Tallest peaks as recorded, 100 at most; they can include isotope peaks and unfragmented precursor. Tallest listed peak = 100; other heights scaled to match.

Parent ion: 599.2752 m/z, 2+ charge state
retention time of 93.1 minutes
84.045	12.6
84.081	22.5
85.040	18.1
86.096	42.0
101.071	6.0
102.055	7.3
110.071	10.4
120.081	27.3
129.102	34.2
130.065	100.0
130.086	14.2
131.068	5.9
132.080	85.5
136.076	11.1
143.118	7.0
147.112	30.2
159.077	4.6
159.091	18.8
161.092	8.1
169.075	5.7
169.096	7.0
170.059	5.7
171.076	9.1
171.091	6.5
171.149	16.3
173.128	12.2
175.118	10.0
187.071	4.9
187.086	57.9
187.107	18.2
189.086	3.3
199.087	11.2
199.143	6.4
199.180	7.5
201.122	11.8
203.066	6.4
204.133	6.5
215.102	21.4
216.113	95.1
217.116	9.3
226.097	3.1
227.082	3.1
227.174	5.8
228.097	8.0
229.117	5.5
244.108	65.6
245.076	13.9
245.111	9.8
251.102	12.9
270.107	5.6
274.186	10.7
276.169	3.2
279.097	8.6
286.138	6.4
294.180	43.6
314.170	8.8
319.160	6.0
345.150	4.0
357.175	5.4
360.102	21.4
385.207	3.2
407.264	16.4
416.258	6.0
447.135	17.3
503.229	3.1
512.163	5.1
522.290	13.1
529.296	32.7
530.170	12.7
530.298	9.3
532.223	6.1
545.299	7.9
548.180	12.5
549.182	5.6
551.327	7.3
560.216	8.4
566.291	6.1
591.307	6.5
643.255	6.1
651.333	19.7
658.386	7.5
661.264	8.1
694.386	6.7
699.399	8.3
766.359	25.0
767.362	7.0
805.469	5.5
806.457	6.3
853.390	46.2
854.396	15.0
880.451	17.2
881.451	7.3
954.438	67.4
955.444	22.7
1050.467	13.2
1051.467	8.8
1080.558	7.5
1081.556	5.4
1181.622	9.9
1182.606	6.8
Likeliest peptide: GWTSDEDLFK
Probability: 99%
PTMs: none
Elemental formula: C54H76N12O19
Calculated monoisotopic mass: 1196.5350 Da
Precursor error: +0.7 ppm
Explained intensity: 46%
Bonds covered: 8 of 9
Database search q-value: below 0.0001
From protein: DUOX (MEDL_49122, A0A8S3TSJ0)
Protein positions: 276-285
Organism: Mytilus edulis
Neutral mass: 1196.536 Da
Fragment ions: 147.11 (y_1 +K), 294.18 (y_2 +F), 407.26 (y_3 +L), 522.29 (y_4 +D), 651.33 (y_5 +E), 766.36 (y_6 +D), 853.39 (y_7 +S), 954.44 (y_8 +T), 244.11 (b_2 +GW), 129.10 (y_1-H2O), 130.09 (y_1-NH3), 276.17 (y_2-H2O), 226.10 (b_2-H2O), 216.11 (a_2), 360.10 (internal DED), 447.14 (internal SDED), 84.05 (immonium E-H2O), 84.08 (immonium K-NH3), 86.10 (immonium L/I), 102.06 (immonium E), 120.08 (immonium F), 159.09 (immonium W), 217.12 (a_2 13C), 245.11 (b_2 13C), 767.36 (y_6 13C), 854.40 (y_7 13C), 955.44 (y_8 13C)
Probable co-eluting peptide: VDATVETSLGEKYEVR (3+, m/z 599.31): 175.12 (y_1), 215.10 (b_2), 274.19 (y_2), 286.14 (b_3), 566.29 (y_4), 694.39 (y_5), 880.45 (y_7), 1080.56 (y_9)

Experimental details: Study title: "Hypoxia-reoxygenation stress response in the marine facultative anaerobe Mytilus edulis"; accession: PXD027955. This sample is of Mytilus edulis origin. Experimental condition: material: digestive gland mitochondria; extract: phosphoprotein enrichment; treatment: normoxic control. The peptides come from proteins digested with trypsin. Acquisition instrument: Q Exactive.